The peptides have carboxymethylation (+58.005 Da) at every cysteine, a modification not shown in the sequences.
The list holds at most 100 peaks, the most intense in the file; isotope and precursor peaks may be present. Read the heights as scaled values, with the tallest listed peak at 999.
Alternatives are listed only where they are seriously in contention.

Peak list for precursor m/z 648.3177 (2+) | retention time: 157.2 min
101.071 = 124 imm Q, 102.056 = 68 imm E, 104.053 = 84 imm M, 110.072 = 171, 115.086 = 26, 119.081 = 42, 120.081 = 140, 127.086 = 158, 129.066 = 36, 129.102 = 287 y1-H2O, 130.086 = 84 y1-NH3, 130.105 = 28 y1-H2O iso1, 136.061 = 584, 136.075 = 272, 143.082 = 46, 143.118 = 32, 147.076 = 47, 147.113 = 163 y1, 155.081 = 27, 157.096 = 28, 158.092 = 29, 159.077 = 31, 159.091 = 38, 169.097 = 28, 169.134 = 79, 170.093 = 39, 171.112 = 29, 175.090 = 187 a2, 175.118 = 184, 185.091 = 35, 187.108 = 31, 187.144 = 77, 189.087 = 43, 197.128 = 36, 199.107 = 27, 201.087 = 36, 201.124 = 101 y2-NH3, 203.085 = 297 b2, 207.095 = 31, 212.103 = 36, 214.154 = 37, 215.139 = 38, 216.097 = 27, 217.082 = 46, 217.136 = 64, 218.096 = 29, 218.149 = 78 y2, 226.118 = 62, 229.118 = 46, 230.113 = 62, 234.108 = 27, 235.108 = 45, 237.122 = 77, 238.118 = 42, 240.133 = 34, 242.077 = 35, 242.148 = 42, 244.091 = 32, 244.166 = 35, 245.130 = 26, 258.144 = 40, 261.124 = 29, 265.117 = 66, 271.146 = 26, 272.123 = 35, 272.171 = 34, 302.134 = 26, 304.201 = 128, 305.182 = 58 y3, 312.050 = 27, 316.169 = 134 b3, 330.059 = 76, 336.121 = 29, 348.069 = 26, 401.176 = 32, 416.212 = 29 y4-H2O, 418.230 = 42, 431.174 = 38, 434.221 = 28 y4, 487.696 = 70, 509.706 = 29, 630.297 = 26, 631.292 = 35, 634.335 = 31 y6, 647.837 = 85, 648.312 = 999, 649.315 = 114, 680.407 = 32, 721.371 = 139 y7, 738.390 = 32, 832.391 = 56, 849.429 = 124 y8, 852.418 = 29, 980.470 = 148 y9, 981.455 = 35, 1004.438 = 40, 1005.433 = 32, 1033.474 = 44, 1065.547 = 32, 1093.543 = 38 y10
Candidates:
* AMLMQSTVESAK: very strong
Modified residues: none
Chemical formula: C53H94N14O19S2
Calculated monoisotopic mass: 1294.6261 Da
Error: -4.1 ppm
Explained intensity: 29%
Bonds covered: 9 of 11
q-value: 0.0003
Protein match: C-1-tetrahydrofolate synthase, cytoplasmic (MTHFD1, A0A8I3ZZ26)
Position in protein: 322-333
Species: Callithrix jacchus
Termini: one end was not made by the enzyme
Order not fixed by the main ion series: A1-M2, T7-V8

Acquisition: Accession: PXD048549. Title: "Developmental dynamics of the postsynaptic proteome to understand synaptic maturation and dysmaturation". Species in the dataset: Callithrix jacchus and Mus musculus. Recorded for this sample: health: normal; time: adult; extract: postsynaptic density fraction. Digestion protease: trypsin. Spectra were recorded on Q Exactive HF-X using HCD fragmentation.